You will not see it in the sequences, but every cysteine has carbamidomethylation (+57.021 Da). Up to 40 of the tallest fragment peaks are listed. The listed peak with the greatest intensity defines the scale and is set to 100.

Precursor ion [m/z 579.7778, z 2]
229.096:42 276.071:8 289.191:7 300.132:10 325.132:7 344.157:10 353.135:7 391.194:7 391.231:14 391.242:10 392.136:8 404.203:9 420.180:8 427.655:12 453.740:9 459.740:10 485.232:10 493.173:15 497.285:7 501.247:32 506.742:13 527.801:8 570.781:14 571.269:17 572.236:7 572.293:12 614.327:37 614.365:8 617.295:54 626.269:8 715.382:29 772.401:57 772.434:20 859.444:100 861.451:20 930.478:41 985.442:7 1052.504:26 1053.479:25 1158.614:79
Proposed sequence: NNASGTLPDNR
Probability: 99%
Runners-up: nothing close
Formula: C45H75N17O19
Mass error: -1.3 ppm
Explained intensity: 46%
Bond coverage: 6 of 10
Neutral mass: 1157.541 Da
Stretches of unproven order: P8-R11
Matched peaks:
501.247: y4+
614.327: y5+
715.382: y6+
772.401: y7+
859.444: y8+
930.478: y9+
229.096: b2+
300.132: b3+
570.781: prec-H2O++
571.269: prec-NH3++

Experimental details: organism=Arabidopsis thaliana. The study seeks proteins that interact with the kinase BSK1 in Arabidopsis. The protease here was trypsin. Which instrument and fragmentation? timsTOF Pro and CID.